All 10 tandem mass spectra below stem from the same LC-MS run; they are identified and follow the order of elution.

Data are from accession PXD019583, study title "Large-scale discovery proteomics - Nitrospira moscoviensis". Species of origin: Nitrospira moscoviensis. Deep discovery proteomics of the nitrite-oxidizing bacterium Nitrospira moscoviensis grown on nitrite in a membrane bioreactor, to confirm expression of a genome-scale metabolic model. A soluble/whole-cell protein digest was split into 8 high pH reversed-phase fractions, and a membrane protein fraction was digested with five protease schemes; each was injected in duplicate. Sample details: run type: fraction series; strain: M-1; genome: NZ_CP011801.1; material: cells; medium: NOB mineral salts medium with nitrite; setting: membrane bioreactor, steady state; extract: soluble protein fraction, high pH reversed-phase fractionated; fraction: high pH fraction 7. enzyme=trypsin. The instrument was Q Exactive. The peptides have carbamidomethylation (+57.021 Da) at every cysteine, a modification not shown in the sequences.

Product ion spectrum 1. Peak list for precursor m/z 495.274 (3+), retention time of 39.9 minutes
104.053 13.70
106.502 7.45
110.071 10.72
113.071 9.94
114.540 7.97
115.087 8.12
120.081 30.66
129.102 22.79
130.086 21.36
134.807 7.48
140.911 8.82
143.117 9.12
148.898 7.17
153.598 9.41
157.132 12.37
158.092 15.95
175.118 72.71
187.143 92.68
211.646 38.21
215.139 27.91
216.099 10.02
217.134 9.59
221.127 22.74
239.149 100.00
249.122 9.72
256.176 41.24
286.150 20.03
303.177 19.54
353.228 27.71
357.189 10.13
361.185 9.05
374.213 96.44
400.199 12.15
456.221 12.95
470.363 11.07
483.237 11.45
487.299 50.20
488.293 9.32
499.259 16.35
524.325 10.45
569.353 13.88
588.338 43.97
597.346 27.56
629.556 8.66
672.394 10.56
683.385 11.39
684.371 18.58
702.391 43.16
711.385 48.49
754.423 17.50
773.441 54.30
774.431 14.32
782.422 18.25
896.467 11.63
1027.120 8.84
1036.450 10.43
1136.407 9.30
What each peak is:
ion	m/z
b2-NH3++	120.08
y1-NH3	158.09
y1	175.12
TL-CO internal	187.14
TL internal	215.14
NT internal	216.10
b4-NH3++	217.13
b2-NH3	239.15
b2	256.18
y2-NH3	286.15
y2	303.18
b3	353.23
y3-NH3	357.19
y3	374.21
PPFN internal	456.22
y4	487.30
b9++	499.26
a5	569.35
y5	588.34
b5	597.35
y6-H2O	684.37
y6	702.39
b6	711.39
y7	773.44
b7	782.42
b8	896.47
Candidate sequences:
- VRPPFNANTLAQR	confident
Elemental formula: C65H106N22O18

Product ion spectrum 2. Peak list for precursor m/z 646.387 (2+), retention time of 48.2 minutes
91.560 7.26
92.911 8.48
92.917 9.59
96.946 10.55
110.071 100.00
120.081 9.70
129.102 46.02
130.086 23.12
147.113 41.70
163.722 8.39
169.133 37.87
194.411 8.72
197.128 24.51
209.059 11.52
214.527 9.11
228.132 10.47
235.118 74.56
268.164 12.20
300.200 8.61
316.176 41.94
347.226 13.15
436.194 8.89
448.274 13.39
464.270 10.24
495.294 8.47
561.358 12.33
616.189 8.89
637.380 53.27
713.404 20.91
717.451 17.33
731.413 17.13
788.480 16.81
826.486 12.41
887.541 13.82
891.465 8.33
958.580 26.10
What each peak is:
ion	m/z
imm(H)	110.07
y1-H2O	129.10
y1-NH3	130.09
y1	147.11
PV-CO internal	169.13
PV internal	197.13
VAG internal	228.13
b2	235.12
PVA internal	268.16
b3-H2O	316.18
y3	347.23
y4	448.27
b10-H2O++	464.27
y5	561.36
parent-H2O++	637.38
b8-H2O	713.40
y7	717.45
b8	731.41
y8	788.48
b9-H2O	826.49
y9	887.54
y10	958.58
Candidate sequences:
- HPVAVAGVLTSLK	confident
Elemental formula: C59H102N16O16

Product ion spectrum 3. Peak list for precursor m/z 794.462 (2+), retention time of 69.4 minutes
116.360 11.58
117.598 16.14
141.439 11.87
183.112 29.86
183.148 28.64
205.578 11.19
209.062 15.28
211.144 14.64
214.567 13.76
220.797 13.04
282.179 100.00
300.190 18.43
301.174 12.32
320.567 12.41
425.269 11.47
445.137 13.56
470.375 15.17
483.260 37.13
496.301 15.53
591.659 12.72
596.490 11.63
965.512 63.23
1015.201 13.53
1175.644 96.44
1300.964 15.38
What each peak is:
ion	m/z
b2-H2O	183.11
LP-CO internal	183.15
LP internal	211.14
b3-H2O	282.18
b3	300.19
y9++	483.26
y4	496.30
y9	965.51
y11	1175.64
Candidate sequences:
- VTVLPIPSVADLHAR	probable
Elemental formula: C72H122N20O20

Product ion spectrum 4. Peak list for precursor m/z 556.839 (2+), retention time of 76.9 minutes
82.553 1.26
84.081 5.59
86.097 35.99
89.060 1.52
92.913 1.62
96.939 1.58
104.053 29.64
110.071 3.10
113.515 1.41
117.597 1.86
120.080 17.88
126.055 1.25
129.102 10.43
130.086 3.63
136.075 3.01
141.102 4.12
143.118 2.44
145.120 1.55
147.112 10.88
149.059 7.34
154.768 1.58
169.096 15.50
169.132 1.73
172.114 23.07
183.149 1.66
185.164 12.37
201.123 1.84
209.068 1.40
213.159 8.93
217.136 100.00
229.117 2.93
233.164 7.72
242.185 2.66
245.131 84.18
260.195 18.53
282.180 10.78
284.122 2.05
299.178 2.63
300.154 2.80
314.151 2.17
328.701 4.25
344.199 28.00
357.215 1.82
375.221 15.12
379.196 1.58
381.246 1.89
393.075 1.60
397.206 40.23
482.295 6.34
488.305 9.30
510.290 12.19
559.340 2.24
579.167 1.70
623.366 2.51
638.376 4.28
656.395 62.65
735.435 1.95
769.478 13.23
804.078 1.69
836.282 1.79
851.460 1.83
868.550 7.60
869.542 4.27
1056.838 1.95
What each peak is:
ion	m/z
imm(K-NH3)	84.08
imm(L/I)	86.10
imm(M)	104.05
y1-H2O	129.10
y1-NH3	130.09
PA-CO internal	141.10
y1	147.11
PA internal	169.10
LV-CO internal	185.16
ID-CO internal	201.12
LV internal	213.16
a2	217.14
ID internal	229.12
y2-H2O	242.19
b2	245.13
y2	260.20
IPA internal	282.18
AID internal	300.15
y6++	328.70
b3	344.20
y3-H2O	357.22
y3	375.22
VIPA internal	381.25
PAID internal	397.21
y4	488.31
PAIDL internal	510.29
y5	559.34
y6	656.40
y7	769.48
y8	868.55
Candidate sequences:
- MLVIPAIDLK	confident
Elemental formula: C52H93N11O13S

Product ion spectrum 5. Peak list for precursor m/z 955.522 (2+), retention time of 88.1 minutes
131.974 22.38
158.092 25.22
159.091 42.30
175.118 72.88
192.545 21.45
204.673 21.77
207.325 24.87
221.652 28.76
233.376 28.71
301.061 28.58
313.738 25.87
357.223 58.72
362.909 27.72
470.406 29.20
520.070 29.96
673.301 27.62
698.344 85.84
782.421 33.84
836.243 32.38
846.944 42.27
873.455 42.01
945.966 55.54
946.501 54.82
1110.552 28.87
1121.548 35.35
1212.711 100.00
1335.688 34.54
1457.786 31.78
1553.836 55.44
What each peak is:
ion	m/z
y1-NH3	158.09
imm(W)	159.09
y1	175.12
b3	357.22
b6	698.34
y15-NH3++	846.94
y8	873.46
y11	1212.71
y14	1553.84
Candidate sequences:
- VTRPEDLIIGEAIWAAR	probable
Elemental formula: C86H140N24O25

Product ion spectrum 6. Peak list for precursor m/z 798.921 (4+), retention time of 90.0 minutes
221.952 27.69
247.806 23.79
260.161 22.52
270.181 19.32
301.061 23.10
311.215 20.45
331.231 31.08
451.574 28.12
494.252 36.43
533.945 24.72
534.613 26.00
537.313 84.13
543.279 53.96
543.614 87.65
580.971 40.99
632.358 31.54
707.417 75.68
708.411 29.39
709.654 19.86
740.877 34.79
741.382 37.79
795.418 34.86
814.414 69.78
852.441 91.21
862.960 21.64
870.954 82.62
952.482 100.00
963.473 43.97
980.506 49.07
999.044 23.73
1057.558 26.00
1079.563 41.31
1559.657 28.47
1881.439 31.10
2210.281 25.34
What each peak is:
ion	m/z
y3	331.23
b12+++	494.25
b13+++	543.28
b13+++ 13C	543.61
b14+++	580.97
y6	632.36
b12++	740.88
b12++ 13C	741.38
y7	795.42
b13++	814.41
y8	852.44
b14++	870.95
b15++	952.48
y9-NH3	963.47
y9	980.51
b17++	1057.56
y10	1079.56
Candidate sequences:
- RFEEQKPISVHEFLYPLVQGYDSVALK	probable
Elemental formula: C149H226N36O42

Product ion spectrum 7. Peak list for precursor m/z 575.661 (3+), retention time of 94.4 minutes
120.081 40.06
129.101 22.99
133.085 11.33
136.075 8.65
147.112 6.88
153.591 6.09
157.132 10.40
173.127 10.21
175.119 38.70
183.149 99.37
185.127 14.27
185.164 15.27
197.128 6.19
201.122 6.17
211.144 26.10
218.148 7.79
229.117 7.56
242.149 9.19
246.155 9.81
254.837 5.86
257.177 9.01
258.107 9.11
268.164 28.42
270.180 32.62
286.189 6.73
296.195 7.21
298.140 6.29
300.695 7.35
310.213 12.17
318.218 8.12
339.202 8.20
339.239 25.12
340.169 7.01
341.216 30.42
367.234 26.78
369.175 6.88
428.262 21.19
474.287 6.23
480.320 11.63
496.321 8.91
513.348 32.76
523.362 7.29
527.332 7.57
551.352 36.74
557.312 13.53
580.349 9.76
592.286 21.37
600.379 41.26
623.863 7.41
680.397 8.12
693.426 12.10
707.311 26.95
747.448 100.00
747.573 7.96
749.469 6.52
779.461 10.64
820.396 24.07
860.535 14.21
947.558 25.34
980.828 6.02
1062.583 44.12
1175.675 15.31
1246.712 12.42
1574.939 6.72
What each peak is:
ion	m/z
y1	175.12
b2	242.15
y2	246.16
b6	580.35
y6	592.29
b7	693.43
y7	707.31
y8	820.40
Candidate sequences:
- QLAAPVLLVIDGSAMAR	probable
Elemental formula: C76H133N21O22S

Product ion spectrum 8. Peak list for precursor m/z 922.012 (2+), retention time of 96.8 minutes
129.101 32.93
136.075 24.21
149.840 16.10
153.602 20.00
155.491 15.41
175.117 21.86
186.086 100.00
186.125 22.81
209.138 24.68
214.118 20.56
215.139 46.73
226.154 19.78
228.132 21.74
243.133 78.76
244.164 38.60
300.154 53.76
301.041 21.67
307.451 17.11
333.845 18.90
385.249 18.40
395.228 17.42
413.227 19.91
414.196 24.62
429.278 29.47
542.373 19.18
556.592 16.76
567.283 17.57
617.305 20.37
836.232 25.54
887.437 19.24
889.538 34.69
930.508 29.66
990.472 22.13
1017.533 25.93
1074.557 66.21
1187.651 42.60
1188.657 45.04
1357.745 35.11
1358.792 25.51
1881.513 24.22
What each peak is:
ion	m/z
y1-H2O	129.10
imm(Y)	136.08
b2	186.09
y2-H2O	226.15
y2	244.16
VAE internal	300.15
b4	414.20
y4	429.28
y8	889.54
Candidate sequences:
- ANIDVAEQLLAYLGKPK	probable
Elemental formula: C84H139N21O25
Likely also present: EILEGLLGSSILGFHTR, 2+, precursor 921.51. Ions: y1 175.12, b2 243.13, y8 930.51, y9 1017.53, y10 1074.56, y11 1187.65, y13 1357.75

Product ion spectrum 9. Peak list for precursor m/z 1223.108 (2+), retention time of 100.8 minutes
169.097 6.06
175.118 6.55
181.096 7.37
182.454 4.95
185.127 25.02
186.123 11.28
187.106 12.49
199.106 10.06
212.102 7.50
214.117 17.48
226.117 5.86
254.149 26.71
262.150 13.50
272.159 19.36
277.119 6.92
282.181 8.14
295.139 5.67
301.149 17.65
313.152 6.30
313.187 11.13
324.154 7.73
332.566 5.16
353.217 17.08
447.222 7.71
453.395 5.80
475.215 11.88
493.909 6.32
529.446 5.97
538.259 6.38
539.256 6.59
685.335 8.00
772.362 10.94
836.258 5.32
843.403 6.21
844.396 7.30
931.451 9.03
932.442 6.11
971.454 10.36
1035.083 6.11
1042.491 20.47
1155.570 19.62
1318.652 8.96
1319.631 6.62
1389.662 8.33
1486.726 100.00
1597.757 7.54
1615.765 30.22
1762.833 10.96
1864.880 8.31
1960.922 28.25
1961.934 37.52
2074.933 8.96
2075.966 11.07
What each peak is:
ion	m/z
PA internal	169.10
y1	175.12
PT-H2O internal	181.10
b2	185.13
VN-CO internal	186.12
SV internal	187.11
PT internal	199.11
NP internal	212.10
VN internal	214.12
b3-H2O	254.15
y2	262.15
b3	272.16
FE internal	277.12
SVN internal	301.15
LAQ internal	313.19
b4-H2O	353.22
PTFE internal	475.22
y4	538.26
y5	685.34
y6	772.36
y7	843.40
y16++	932.44
y8	971.45
y9	1042.49
y10	1155.57
y12	1389.66
y13	1486.73
y14-H2O	1597.76
y14	1615.77
y15	1762.83
y17	1960.92
y17 13C	1961.93
Candidate sequences:
- AISVNPTFEPAYLAQASFFESR	confident
Elemental formula: C113H165N27O34

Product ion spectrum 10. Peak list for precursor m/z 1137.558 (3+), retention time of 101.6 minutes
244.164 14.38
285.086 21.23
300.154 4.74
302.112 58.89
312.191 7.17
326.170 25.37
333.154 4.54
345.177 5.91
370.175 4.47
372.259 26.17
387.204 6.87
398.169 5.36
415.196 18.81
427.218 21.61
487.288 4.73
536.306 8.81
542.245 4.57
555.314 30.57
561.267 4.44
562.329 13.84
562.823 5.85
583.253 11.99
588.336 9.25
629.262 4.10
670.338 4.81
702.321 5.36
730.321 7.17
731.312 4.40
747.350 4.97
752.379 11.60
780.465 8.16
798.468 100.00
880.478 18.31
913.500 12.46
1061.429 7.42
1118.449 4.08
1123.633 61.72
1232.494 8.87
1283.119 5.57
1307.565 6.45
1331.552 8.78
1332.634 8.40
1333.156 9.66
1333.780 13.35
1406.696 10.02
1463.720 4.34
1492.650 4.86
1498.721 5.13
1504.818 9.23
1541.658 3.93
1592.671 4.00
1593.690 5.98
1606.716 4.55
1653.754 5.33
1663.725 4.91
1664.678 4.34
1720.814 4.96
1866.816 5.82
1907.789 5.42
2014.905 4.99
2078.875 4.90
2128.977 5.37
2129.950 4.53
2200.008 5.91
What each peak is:
ion	m/z
y2	244.16
DIA internal	300.15
b2	302.11
PLT internal	312.19
PID internal	326.17
ANF internal	333.15
TDK internal	345.18
y3	372.26
a3	387.20
b3	415.20
DPLT internal	427.22
y4	487.29
PLPID internal	536.31
PLTDK internal	555.31
y10++	562.33
b5-NH3	583.25
y5	588.34
b6-NH3	730.32
b6	747.35
y7-H2O	780.47
y7	798.47
y8	913.50
y10	1123.63
y23++	1283.12
y12	1333.78
y27++	1498.72
y14	1504.82
Candidate sequences:
- WDIANFVNSLCERDADGNPLPIDPLTDKPK	probable
Elemental formula: C150H232N40O49S